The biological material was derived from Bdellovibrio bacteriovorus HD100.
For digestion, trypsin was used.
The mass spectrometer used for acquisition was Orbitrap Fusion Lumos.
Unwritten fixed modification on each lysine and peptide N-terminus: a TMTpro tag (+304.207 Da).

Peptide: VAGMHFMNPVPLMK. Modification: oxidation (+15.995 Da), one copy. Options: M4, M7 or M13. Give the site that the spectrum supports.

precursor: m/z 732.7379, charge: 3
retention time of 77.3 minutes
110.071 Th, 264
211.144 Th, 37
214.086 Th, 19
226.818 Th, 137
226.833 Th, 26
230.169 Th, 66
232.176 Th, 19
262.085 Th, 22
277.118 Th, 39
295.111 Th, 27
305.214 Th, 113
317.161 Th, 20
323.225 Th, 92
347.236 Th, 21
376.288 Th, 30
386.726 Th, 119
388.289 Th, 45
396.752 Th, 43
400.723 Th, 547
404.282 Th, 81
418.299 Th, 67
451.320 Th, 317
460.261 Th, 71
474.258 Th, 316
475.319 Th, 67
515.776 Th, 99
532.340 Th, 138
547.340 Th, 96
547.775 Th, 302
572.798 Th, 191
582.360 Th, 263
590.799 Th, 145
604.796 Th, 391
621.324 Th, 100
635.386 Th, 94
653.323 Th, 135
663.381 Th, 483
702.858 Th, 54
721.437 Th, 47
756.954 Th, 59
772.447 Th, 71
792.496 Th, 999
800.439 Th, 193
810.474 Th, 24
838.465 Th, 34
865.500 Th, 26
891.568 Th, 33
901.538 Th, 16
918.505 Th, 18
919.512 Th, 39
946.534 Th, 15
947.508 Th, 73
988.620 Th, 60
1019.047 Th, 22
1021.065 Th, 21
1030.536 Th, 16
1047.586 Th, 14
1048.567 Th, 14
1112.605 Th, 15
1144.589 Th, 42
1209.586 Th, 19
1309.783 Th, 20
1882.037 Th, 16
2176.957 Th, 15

Ion evidence (b(5) 2+ at 400.723, b(6) 2+ at 474.258 and b(4) at 663.381) fits M7, not M4. The ion evidence from b(7) 2+ at 547.775, b(8) 2+ at 604.796 and y(4) at 792.496 matches a modified M7 and not a modification on M13. The modification sits at M7, so the peptide is VAGMHFM[Oxidation]NPVPLMK.

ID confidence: 99%
Peak assignments: {"y(4)": 792.496, "b(5) 2+": 400.723, "b(4)": 663.381, "b(8) 2+": 604.796, "y(1)": 451.320, "b(6) 2+": 474.258, "b(7) 2+": 547.775, "imm H": 110.071, "y(2)": 582.360, "b(5)": 800.439, "b(3)": 532.340, "b(9) 2+": 653.323, "cleaved tag": 305.214, "a(4)": 635.386, "b(1)": 404.282, "b(6)": 947.508, "a(5)": 772.447, "b(2)": 475.319, "y(6)": 988.620, "b(10) 2+": 702.858, "y(4) 2+": 396.752, "b(8)-CH4SO": 1144.589, "a(6)": 919.512, "int PL": 211.144, "y(5)": 891.568, "a(1)": 376.288, "int FM[Oxidation]": 295.111, "int M[Oxidation]N": 262.085}